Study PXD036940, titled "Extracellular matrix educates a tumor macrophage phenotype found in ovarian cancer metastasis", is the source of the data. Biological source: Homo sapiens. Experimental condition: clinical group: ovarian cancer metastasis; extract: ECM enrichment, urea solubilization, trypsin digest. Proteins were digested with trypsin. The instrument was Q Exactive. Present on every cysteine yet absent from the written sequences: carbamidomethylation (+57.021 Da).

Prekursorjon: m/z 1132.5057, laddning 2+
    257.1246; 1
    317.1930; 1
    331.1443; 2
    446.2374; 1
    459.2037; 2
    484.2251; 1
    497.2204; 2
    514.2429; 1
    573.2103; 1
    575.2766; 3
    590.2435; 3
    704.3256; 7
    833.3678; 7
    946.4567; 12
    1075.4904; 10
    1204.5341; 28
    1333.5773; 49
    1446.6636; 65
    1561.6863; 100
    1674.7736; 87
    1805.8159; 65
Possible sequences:
1. MAQQMLDLEEQ(deam)LEEEEAAR (firm, 99%)
Modifications: deamidation on Q11
Calculated monoisotopic mass: 2262.9984 Da
Matched intensity: 99%
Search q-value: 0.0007
Organism: Homo sapiens
Observed mass: 2262.997 Da
Fragment ions: 257.12 is QQ internal | 317.19 is y3 | 331.14 is b3 | 446.24 is y4 | 459.20 is b4 | 575.28 is y5 | 590.24 is b5 | 704.33 is y6 | 833.37 is y7 | 946.46 is y8 | 1075.49 is y9 | 1204.53 is y10 | 1333.58 is y11 | 1446.66 is y12 | 1561.69 is y13 | 1674.77 is y14 | 1805.82 is y15